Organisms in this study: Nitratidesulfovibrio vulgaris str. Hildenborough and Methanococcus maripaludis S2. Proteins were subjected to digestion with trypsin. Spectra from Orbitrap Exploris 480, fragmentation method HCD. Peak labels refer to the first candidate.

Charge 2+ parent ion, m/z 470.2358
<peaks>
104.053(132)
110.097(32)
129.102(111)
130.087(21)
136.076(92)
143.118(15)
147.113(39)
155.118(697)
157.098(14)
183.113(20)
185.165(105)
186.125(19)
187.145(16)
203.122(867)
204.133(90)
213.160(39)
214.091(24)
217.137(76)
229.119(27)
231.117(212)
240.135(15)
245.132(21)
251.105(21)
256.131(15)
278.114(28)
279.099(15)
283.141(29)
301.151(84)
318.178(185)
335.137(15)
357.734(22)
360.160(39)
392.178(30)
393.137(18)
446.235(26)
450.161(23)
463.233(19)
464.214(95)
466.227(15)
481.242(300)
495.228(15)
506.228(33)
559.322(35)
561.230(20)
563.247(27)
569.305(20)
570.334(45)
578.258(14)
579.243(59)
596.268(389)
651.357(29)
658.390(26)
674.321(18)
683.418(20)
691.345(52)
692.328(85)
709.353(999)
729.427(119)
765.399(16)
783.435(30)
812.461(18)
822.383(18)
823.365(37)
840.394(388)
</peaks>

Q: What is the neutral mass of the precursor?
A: A neutral mass of 938.457 Da follows from (m/z − 1.00728) × 2.

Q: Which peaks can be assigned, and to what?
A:
147.113  y1
204.133  y2
318.178  y3
481.242  y4
596.268  y5
709.353  y6
840.394  y7
231.117  b2
129.102  y1-H2O
130.087  y1-NH3
186.125  y2-H2O
301.151  y3-NH3
463.233  y4-H2O
464.214  y4-NH3
578.258  y5-H2O
579.243  y5-NH3
691.345  y6-H2O
692.328  y6-NH3
822.383  y7-H2O
823.365  y7-NH3
203.122  a2
217.137  ML-CO internal
229.119  LD internal
245.132  ML internal
251.105  DY-CO internal
278.114  YN internal
279.099  DY internal
335.137  YNG internal
360.160  MLD internal
450.161  DYNG internal
506.228  LDYN internal
104.053  imm. M
136.076  imm. Y

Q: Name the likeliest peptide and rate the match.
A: VMLDYNGK, high, 99%

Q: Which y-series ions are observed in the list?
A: y1, y2, y3, y4, y5, y6 and y7.

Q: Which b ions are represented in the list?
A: b2.